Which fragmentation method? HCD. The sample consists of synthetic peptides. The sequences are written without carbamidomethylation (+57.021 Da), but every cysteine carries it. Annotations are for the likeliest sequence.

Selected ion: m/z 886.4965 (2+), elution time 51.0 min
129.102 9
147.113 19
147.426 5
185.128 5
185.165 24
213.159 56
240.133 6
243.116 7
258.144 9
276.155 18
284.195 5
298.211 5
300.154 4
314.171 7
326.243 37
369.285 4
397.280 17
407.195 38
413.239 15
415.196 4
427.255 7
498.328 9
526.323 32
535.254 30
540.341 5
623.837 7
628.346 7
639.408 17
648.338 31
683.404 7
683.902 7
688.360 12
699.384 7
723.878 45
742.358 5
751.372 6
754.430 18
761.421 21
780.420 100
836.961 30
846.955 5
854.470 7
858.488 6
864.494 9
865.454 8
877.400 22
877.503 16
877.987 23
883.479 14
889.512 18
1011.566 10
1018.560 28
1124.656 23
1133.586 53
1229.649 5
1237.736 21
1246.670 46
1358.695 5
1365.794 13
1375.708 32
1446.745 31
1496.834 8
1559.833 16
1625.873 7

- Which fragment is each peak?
  147.113 y1, 276.155 y2, 407.195 y3, 535.254 y4, 648.338 y5, 761.421 y6, 889.512 y7, 1018.560 y8, 1133.586 y9, 1246.670 y10, 623.837 y10^2, 1375.708 y11, 688.360 y11^2, 1446.745 y12, 723.878 y12^2, 1559.833 y13, 780.420 y13^2, 836.961 y14^2, 213.159 b2, 326.243 b3, 397.280 b4, 526.323 b5, 639.408 b6, 754.430 b7, 883.479 b8, 1011.566 b9, 1124.656 b10, 1237.736 b11, 1365.794 b12, 683.404 b12^2, 1496.834 b13, 1625.873 b14, 129.102 y1-18, 258.144 y2-18, 1229.649 y10-17, 1358.695 y11-17, 185.165 a2, 369.285 a4, 498.328 a5, 877.987 p-17^2, 185.128 LA internal, 298.211 LLA internal, 314.171 LAE internal, 427.255 LLAE internal, 683.902 b12^2+i

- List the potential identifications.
  VLLAELDEKILQMEK (prob. 99%)